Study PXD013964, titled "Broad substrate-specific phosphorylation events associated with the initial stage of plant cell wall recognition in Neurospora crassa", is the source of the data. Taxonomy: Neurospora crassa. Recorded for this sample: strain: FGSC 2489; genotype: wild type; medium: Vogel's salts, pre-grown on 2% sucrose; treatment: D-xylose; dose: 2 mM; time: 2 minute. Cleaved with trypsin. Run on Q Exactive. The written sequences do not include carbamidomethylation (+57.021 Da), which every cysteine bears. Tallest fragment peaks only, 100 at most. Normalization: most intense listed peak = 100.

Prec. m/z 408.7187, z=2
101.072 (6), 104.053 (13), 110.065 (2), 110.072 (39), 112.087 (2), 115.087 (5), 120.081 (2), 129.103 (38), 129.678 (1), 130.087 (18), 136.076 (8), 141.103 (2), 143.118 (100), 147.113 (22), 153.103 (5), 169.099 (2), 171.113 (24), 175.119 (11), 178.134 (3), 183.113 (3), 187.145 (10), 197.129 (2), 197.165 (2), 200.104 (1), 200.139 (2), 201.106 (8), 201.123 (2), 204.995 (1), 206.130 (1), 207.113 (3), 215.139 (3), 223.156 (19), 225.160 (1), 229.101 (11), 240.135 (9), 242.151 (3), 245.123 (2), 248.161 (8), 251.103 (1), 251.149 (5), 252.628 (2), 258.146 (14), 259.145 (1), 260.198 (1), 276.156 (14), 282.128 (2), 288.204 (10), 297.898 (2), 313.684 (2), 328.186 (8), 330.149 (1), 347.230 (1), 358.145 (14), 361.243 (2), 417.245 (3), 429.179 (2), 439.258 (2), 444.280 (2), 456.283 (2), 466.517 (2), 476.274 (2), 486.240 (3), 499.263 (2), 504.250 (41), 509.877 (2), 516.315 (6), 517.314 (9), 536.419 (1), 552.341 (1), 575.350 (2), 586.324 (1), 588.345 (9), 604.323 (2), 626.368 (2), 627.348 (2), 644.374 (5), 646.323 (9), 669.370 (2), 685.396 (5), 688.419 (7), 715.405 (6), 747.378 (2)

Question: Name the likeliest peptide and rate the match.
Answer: GIAAPMEK
How sure: 95%

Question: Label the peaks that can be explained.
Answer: [(143.118, "a(2)+"), (504.250, "y(4)+"), (129.103, "y(1)-H2O+"), (171.113, "b(2)+"), (147.113, "y(1)+"), (130.087, "y(1)-NH3+"), (258.146, "y(2)-H2O+"), (276.156, "y(2)+"), (358.145, "int PME"), (104.053, "M immonium"), (229.101, "int PM"), (240.135, "int AAP"), (646.323, "y(6)+"), (201.106, "int PM-CO"), (153.103, "b(2)-H2O+"), (242.151, "b(3)+"), (486.240, "y(4)-H2O+"), (141.103, "int AP-CO"), (429.179, "int APME"), (252.628, "y(4)++"), (169.099, "int AP")]

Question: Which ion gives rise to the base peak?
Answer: What appears at m/z 143.118 is a(2)+, namely the first 2 residues (GI), charge 1+, minus CO.

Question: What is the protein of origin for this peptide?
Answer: 3-isopropylmalate dehydratase (leu-2, Q7RZ87), residues 549 to 556.

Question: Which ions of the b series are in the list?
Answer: b2 and b3.

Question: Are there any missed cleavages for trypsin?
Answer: No missed sites.